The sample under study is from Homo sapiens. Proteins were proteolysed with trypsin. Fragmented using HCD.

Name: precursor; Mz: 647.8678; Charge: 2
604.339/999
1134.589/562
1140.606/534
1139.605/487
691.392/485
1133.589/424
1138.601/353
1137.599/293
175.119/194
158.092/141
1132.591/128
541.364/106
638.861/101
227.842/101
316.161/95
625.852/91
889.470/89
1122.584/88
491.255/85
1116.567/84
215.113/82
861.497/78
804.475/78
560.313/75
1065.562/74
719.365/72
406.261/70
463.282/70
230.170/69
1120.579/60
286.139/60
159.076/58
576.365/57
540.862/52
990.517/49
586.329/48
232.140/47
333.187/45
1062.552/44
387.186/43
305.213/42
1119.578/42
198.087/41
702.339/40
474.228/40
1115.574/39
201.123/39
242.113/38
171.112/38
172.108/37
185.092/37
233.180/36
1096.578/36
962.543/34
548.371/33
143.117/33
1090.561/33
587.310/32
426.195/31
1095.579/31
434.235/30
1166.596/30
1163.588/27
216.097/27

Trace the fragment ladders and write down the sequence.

Since the precursor at m/z 647.8678 has charge 2+, its neutral mass is 1293.721 Da.

Take water plus a proton (19.018) as the start and read the y series from the C-terminus:
y1 175.119: +156.101 = R
y2 232.140: +57.021 = G
y3 333.187: +101.047 = T
y4 434.235: +101.048 = T
y5 491.255: +57.020 = G
y6 604.339: +113.084 = L/I
y7 719.365: +115.026 = D
y9 889.470: +170.105 = a gap, perhaps A + V, or G + L/I
Delta (MH+ - last y): 405.26 = T with the terminal +304.21

Beginning at a proton (1.007), read the b ions from the N-terminus:
b1 406.261: +405.254 = T with the terminal +304.21
b2 463.282: +57.021 = G
b3 576.365: +113.083 = L/I
b4 691.392: +115.027 = D
b5 804.475: +113.083 = L/I
b6 861.497: +57.022 = G
b7 962.543: +101.046 = T
Going from the last b ion to the whole peptide (MH+ minus water): 314.17 = a gap (residues unknown)

For the matched peptide, [+304.2071]-TGIDLGTTGR, the calculated mass is 1293.721 Da. These steps cannot tell L from I.

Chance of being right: 99%
Peak annotations: 143.117 (GI-28 internal), 158.092 (y1-17), 159.076 (GT internal), 171.112 (GI internal), 175.119 (y1), 215.113 (y2-17), 232.140 (y2), 286.139 (GID internal), 305.213 (cleaved tag), 316.161 (y3-17), 333.187 (y3), 387.186 (DLGT internal), 406.261 (b1), 434.235 (y4), 463.282 (b2), 474.228 (y5-17), 491.255 (y5), 548.371 (a3), 576.365 (b3), 586.329 (y6-18), 587.310 (y6-17), 604.339 (y6), 638.861 (precursor-18(2+)), 691.392 (b4), 702.339 (y7-17), 719.365 (y7), 804.475 (b5), 861.497 (b6), 889.470 (y9), 962.543 (b7)